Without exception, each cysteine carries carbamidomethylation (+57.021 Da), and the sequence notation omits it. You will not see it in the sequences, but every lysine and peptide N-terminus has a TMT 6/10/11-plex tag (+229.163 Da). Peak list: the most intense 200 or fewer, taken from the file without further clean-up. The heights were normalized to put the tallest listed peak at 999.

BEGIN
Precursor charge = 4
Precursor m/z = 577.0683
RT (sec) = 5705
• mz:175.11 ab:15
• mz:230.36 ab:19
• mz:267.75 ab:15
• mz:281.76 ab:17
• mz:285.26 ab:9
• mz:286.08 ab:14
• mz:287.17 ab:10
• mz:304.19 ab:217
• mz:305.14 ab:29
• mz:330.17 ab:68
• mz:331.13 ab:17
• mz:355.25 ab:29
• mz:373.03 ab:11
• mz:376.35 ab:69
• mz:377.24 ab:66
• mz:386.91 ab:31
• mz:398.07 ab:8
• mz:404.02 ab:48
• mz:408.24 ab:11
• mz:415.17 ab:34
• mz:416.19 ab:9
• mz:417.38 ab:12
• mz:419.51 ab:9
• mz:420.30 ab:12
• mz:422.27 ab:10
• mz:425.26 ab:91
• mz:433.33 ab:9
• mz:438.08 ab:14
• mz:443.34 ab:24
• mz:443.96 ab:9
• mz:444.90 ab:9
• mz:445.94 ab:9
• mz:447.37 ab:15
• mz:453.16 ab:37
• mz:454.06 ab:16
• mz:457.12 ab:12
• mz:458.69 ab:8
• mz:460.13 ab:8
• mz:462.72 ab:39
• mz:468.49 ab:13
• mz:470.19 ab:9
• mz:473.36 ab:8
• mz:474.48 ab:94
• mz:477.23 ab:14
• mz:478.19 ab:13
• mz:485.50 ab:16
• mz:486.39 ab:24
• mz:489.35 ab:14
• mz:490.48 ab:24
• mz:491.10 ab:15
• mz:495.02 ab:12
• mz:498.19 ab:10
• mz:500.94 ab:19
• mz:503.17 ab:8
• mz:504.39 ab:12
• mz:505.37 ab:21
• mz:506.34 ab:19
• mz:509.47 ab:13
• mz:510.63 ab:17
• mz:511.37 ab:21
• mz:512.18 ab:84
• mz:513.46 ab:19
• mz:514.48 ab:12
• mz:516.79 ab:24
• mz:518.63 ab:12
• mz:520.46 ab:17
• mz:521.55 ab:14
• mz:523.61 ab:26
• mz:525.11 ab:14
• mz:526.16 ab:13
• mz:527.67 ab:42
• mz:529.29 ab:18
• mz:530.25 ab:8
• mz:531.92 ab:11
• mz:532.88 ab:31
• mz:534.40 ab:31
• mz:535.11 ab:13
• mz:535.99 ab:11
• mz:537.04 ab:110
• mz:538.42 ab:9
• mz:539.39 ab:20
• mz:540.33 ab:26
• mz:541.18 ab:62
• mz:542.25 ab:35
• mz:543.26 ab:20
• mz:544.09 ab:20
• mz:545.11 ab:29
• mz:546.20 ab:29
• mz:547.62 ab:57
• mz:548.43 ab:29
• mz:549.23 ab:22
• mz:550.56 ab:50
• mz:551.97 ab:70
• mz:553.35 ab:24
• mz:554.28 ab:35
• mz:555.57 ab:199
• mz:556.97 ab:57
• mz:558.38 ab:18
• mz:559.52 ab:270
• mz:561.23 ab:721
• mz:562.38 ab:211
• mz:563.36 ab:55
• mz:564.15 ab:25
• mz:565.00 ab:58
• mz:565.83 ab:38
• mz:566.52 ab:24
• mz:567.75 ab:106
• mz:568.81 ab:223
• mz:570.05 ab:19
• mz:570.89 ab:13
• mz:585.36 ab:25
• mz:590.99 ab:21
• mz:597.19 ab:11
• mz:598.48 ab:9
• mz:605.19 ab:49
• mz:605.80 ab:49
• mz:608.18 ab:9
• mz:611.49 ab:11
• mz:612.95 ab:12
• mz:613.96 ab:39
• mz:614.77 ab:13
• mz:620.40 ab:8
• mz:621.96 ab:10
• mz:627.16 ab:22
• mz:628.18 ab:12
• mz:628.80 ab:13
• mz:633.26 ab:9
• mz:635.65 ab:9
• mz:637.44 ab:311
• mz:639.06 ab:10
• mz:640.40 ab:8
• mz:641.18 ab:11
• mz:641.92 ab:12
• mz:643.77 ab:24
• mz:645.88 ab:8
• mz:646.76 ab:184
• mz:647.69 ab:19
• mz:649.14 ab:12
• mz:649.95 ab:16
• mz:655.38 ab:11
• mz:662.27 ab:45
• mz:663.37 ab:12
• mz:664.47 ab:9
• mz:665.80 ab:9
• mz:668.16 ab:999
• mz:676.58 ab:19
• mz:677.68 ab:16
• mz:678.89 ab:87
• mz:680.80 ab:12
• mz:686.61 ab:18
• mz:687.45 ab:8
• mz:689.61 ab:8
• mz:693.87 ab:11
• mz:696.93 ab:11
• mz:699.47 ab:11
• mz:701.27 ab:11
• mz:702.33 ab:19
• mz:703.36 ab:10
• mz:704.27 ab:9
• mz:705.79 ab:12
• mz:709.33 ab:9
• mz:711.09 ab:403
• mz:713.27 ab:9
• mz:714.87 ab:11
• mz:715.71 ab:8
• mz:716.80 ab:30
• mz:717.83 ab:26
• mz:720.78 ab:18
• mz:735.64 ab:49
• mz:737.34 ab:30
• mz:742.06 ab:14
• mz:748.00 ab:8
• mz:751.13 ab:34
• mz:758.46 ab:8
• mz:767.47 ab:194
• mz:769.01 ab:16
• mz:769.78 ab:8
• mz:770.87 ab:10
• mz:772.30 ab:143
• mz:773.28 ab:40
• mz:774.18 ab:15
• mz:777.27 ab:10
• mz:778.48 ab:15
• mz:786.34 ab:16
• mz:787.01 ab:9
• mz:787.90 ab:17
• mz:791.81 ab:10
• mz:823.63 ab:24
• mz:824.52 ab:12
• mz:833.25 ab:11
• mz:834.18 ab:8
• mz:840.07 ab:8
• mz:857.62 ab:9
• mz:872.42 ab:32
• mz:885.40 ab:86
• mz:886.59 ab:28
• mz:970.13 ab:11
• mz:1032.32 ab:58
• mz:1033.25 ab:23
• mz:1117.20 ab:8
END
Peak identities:
m/z 304.19: y(2)
m/z 568.81: y(8)++
m/z 637.44: y(9)++
m/z 425.26: y(9)+++
m/z 474.48: y(10)+++
m/z 767.47: y(11)++
m/z 512.18: y(11)+++
m/z 872.42: y(13)++
m/z 415.17: b(2)
m/z 772.30: b(5)
m/z 885.40: b(6)
m/z 585.36: b(8)++
m/z 668.16: b(14)+++
m/z 711.09: y(10)++ or b(15)+++
m/z 416.19: b(2) iso1
m/z 773.28: b(5) iso1
m/z 886.59: b(6) iso1
Best hit: QGFPIIFHGVM(ox)GKDER 99%
Modified residues: oxidation on M11
Molecular formula: C99[13C]8H167N25[15N]2O27S
Calculated mass: 2304.2455 Da
Precursor error: -0.6 ppm
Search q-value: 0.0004
Measured neutral mass: 2304.244 Da

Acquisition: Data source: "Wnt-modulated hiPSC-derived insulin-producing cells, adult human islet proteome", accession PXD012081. The material is from Homo sapiens. Peptides were generated by digestion with trypsin. Spectra were recorded on Orbitrap Fusion using CID fragmentation. Expect fragment mass errors of up to 0.5 m/z.